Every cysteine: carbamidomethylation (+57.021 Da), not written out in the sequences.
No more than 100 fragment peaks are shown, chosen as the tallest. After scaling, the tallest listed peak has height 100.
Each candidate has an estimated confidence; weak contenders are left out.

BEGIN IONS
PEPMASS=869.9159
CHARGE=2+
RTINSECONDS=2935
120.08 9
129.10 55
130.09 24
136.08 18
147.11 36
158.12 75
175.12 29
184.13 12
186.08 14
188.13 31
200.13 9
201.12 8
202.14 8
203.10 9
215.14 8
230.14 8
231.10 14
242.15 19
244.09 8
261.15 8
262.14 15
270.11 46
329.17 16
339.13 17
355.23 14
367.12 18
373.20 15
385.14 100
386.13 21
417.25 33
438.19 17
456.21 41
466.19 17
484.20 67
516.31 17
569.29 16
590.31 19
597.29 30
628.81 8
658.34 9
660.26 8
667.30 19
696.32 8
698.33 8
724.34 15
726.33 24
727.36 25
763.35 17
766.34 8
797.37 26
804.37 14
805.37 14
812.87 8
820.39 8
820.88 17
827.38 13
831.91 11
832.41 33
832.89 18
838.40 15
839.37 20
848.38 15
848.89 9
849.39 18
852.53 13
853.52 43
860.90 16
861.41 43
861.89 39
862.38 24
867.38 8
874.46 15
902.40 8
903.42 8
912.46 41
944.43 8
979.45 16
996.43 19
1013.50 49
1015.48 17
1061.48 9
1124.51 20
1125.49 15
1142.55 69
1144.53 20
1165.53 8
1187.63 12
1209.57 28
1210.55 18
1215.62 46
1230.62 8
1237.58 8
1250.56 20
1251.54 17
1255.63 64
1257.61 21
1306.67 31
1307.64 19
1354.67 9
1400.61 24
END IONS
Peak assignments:
ion	m/z
b4	385.14
y10	1142.55
b5	484.20
y11	1255.63
y1-H2O	129.10
y9	1013.50
b3	270.11
parent-NH3²⁺	861.41
y8	912.46
a5	456.21
y1	147.11
b6	597.29
y1-NH3	130.09
b7	726.33
b4-H2O	367.12
b5-H2O	466.19
a6	569.29
y7-NH3	838.40
y2	262.14
b8	827.38
y15-NH3²⁺	812.87
Leading candidate: PGDDVIETGQHNTLDK
Reliability: 0.99
PTMs: none
Source protein: Cytoplasmic dynein 2 heavy chain 1 (DYNC2H1, Q8NCM8)

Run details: Organism(s): Homo sapiens. Conditions of this sample: run type: fraction series; strain: HEK293; material: cells; dose: 250 µg peptide; fraction: 02. Protease used: trypsin. How were the ions fragmented? By HCD.